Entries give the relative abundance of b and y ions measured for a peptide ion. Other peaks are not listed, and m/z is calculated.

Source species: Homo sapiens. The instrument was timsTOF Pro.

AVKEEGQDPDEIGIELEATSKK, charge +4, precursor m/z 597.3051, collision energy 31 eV
463.287 100 = y4
534.325 65 = y5
538.303 61 = y10(2+)
557.293 88 = b5
659.367 19 = y12(2+)
663.367 64 = y6
742.373 76 = b7
765.406 52 = y14(2+)
776.451 66 = y7
822.920 10 = y15(2+)
857.400 35 = b8
862.423 41 = b16(2+)
1075.599 80 = y10

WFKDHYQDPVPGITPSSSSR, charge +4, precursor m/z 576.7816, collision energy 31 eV
310.654 82 = y6(2+)
349.183 26 = y3
361.177 61 = y7(2+)
436.215 76 = y4
462.250 13 = b3
503.233 51 = b7(2+)
523.247 100 = y5
560.746 60 = b8(2+)
577.277 30 = b4
609.272 58 = b9(2+)
620.300 29 = y6
658.807 70 = b10(2+)
721.348 26 = y7
792.386 13 = b13(2+)
834.432 6 = y8
988.506 39 = y10
1005.458 20 = b7
1316.606 26 = b10

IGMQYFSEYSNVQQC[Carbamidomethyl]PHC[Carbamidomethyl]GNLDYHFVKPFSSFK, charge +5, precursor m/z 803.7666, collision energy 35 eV
294.181 96 = y2
381.213 54 = y3
430.212 100 = b4
468.245 50 = y4
543.803 79 = y9(2+)
593.275 53 = b5
612.332 41 = y10(2+)
693.864 63 = y11(2+)
712.366 77 = y6
740.344 100 = b6
751.377 71 = y12(2+)
827.376 17 = b7
840.461 46 = y7
893.452 59 = y15(2+)
939.530 66 = y8
956.418 43 = b8
973.467 64 = y16(2+)
1086.598 62 = y9
1090.523 82 = y18(2+)
1119.482 41 = b9
1170.538 62 = y19(2+)
1234.567 60 = y20(2+)
1386.720 41 = y11